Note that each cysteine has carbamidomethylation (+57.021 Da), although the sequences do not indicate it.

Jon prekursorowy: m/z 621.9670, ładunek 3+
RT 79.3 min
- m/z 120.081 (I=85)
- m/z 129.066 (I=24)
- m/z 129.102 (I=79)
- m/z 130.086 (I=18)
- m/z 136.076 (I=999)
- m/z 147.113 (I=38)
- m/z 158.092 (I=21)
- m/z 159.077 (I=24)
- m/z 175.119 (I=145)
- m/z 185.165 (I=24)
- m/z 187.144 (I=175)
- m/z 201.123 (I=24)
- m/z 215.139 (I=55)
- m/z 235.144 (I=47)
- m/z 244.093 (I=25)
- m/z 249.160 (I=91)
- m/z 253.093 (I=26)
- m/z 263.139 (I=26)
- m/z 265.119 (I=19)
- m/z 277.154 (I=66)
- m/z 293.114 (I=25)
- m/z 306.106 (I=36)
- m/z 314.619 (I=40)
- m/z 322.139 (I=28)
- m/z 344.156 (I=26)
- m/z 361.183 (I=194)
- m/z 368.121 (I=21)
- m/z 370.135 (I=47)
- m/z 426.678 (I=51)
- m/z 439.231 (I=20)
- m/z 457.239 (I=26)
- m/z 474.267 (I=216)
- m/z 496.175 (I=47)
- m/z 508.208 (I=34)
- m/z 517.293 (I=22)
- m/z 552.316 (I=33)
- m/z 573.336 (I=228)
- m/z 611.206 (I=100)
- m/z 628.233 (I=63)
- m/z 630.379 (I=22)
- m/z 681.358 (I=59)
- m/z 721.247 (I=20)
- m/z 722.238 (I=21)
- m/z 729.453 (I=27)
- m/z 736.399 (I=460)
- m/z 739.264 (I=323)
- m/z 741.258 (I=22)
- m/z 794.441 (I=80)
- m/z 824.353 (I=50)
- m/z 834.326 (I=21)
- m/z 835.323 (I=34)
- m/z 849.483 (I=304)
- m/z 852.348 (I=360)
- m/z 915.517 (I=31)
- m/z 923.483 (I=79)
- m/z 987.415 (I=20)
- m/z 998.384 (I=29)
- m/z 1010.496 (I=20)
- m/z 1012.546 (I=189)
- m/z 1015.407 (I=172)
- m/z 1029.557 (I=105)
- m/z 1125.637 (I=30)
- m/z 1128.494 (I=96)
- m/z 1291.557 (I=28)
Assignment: HDDQDQLYLYVLGER - 99%
PTMs: none | Precursor mass error: -0.4 ppm | Protein match: Complement C3 (LOC127354389, A0A8C4HN87) | Taxon: Dicentrarchus labrax | Neutral mass: 1862.879 Da | Order not shown by the fragments: H1-D2, G13-E14
Fragment matches:
175.119 → y1
361.183 → y3
474.267 → y4
573.336 → y5
736.399 → y6
849.483 → y7
1012.546 → y8
1125.637 → y9
253.093 → b2
368.121 → b3
496.175 → b4
611.206 → b5
306.106 → b5++
739.264 → b6
370.135 → b6++
852.348 → b7
426.678 → b7++
1015.407 → b8
508.208 → b8++
1128.494 → b9
1291.557 → b10
158.092 → y1-NH3
344.156 → y3-NH3
457.239 → y4-NH3
721.247 → b6-H2O
722.238 → b6-NH3
835.323 → b7-NH3
998.384 → b8-NH3
824.353 → a7
987.415 → a8
235.144 → internal YV-CO
244.093 → internal DQ
249.160 → internal LY-CO
263.139 → internal YV
277.154 → internal LY
136.076 → Y immonium

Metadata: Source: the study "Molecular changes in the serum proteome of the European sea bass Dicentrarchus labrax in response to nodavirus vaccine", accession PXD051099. Sampled organism(s): Dicentrarchus labrax. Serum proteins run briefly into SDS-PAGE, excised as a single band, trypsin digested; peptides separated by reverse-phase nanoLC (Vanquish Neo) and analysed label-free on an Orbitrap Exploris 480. Sample conditions: material: blood serum. The digest was prepared with trypsin. MS instrument: Orbitrap Exploris 480.